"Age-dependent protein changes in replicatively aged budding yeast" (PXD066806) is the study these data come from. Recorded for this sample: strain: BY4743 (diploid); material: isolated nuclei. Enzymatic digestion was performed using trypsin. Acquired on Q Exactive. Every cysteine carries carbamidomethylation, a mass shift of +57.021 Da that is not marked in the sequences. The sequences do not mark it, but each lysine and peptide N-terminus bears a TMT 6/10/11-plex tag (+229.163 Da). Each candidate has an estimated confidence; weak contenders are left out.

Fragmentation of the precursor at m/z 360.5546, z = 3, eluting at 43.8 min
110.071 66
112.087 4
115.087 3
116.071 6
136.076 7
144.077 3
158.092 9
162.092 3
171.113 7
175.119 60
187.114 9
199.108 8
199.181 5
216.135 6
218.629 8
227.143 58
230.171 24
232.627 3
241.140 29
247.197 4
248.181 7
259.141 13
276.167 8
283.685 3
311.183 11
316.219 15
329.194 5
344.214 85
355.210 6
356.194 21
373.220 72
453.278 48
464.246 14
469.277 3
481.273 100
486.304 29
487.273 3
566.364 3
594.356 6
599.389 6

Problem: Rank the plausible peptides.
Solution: NHLLPTR 99%

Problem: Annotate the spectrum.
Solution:
| m/z | ion |
|---|---|
| 481.273 | b2 |
| 344.214 | b1 |
| 373.220 | y3 |
| 110.071 | imm. H |
| 175.119 | y1 |
| 453.278 | b6++ |
| 486.304 | y4 |
| 241.140 | b2++ |
| 230.171 | tag ion |
| 356.194 | y3-NH3 |
| 316.219 | a1 |
| 464.246 | b2-NH3 |
| 259.141 | y2-NH3 |
| 158.092 | y1-NH3 |
| 187.114 | y3++ |
| 276.167 | y2 |
| 199.108 | PT internal |
| 171.113 | PT-CO internal |
| 599.389 | y5 |
| 594.356 | b3 |
| 355.210 | y3-H2O |
| 112.087 | imm. R-NH3 |
| 232.627 | b2-NH3++ |
| 469.277 | y4-NH3 |
| 566.364 | a3 |

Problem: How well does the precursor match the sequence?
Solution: Calculated m/z 360.5556 implies an error of -2.8 ppm.

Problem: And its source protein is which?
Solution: Large ribosomal subunit protein eL27A (RPL27A, P0C2H6), residues 78 to 84; it is shared, with other genes numbering 1.

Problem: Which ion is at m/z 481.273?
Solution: The ion observed at m/z 481.273 is b2. It represents the first 2 residues (NH), charge 1+.